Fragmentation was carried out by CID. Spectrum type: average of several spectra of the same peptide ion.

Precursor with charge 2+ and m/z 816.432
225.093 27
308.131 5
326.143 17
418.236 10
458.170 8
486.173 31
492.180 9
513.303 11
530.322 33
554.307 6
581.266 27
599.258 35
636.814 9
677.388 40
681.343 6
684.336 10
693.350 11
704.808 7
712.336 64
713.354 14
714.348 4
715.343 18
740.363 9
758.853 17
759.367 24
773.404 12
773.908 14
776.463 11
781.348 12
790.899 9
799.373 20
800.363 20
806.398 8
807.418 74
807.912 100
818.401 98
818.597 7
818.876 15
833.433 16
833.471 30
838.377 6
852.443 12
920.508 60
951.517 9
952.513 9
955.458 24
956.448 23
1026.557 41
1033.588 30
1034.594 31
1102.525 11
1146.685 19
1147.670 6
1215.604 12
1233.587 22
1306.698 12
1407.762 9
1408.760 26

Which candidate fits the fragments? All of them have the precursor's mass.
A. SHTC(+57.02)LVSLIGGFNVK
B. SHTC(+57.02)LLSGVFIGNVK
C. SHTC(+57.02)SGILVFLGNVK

Answer: B

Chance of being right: 0.99
Fragment ions: 225.093 [b2] | 308.131 [b3-H2O] | 326.143 [b3] | 458.170 [a4] | 486.173 [b4] | 513.303 [y5-NH3] | 530.322 [y5] | 599.258 [b5] | 636.814 [b12++] | 677.388 [y6] | 684.336 [a6] | 712.336 [b6] | 776.463 [y7] | 781.348 [b7-H2O] | 799.373 [b7] | 807.418 [precursor-H2O++] | 807.912 [precursor-NH3++] | 833.471 [y8] | 838.377 [b8-H2O] | 920.508 [y9] | 955.458 [b9] | 956.448 [b9 isotope] | 1033.588 [y10] | 1034.594 [y10 isotope] | 1102.525 [b10] | 1146.685 [y11] | 1147.670 [y11 isotope] | 1215.604 [b11] | 1306.698 [y12] | 1407.762 [y13]